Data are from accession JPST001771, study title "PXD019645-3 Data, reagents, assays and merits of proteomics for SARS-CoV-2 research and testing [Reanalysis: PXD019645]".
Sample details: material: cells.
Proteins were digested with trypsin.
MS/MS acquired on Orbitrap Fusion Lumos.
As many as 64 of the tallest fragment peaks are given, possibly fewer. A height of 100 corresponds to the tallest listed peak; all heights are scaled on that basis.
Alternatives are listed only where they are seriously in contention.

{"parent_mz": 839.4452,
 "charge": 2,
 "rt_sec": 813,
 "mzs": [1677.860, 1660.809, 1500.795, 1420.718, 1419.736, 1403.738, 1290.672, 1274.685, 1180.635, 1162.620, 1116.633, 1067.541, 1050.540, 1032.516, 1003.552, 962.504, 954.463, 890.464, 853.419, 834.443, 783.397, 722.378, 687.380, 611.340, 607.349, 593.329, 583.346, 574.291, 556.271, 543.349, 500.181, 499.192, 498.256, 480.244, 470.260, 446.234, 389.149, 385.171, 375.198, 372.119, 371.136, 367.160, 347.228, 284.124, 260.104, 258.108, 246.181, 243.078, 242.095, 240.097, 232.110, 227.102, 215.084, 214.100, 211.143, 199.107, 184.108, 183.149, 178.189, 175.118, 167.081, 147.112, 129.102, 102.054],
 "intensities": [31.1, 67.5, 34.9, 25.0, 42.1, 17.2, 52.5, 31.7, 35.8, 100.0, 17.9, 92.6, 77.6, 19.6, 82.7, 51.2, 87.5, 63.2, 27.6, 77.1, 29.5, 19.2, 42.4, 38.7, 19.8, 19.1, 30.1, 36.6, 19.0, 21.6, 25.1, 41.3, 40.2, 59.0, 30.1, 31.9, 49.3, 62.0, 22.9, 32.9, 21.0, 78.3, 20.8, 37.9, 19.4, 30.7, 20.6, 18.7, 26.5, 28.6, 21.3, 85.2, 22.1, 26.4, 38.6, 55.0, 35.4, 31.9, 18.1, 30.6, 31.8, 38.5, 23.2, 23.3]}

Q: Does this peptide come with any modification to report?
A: Yes - oxidation on M11.

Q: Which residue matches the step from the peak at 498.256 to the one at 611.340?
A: The gap comes to 113.084. The residue that fits is leucine or isoleucine (L/I), residue mass 113.084.

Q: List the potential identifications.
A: IPEGTILTMDM[Oxidation]LTVK (firm, 99%)

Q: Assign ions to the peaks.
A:
y10-H2O	1162.620
y9	1067.541
y8	954.463
y9-CH4SO	1003.552
y9-NH3	1050.540
y8-CH4SO	890.464
internal PEGT	385.171
b5-H2O	480.244
b5	498.256
b6	611.340
b2	211.143
y1	147.112
internal PEG	284.124
y10	1180.635
y14-CH4SO	1500.795
a2	183.149
a5	470.260
a6	583.346
y7	853.419
immonium E	102.054
y1-H2O	129.102
y5-CH4SO	543.349
y3	347.228
y2	246.181
y5	607.349
y6	722.378
b6-H2O	593.329
y10-CH4SO	1116.633
y13-CH4SO	1403.738

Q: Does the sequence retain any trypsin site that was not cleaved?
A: No.